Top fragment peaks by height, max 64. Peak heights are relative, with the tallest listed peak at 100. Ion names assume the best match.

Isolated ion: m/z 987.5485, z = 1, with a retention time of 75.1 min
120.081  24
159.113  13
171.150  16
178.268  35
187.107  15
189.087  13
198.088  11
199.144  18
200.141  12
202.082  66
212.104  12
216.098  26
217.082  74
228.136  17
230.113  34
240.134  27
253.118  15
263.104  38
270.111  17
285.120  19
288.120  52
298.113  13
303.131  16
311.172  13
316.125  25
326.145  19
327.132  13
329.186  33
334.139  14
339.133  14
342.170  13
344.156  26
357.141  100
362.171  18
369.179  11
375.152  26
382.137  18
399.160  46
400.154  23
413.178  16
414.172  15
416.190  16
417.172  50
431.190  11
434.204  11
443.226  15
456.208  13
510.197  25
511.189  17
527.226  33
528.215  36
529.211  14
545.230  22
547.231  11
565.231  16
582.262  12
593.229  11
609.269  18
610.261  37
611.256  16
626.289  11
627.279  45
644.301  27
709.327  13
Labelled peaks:
m/z 202.082: b2
m/z 285.120: SNT-H2O internal
m/z 303.131: SNT internal
m/z 316.125: b3
m/z 326.145: NTQ-H2O internal
m/z 344.156: NTQ internal
m/z 399.160: b4-H2O
m/z 417.172: b4
m/z 431.190: SNTQ internal
m/z 443.226: NTQV internal
m/z 527.226: b5-H2O
m/z 545.230: b5
m/z 626.289: b6-H2O
m/z 627.279: b6-NH3
m/z 644.301: b6
Putative peptide: NSNTQVVLL [confident, 98%]
Share of listed intensity explained: 29% | Bond coverage: 5 of 8 | Taxon: Homo sapiens | Residues whose order the peaks leave open: N1-S2, V7-L9

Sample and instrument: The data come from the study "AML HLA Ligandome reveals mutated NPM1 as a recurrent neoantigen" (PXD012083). Sample species: Homo sapiens. These peptides were analyzed without prior protease digestion. The method of fragmentation was HCD.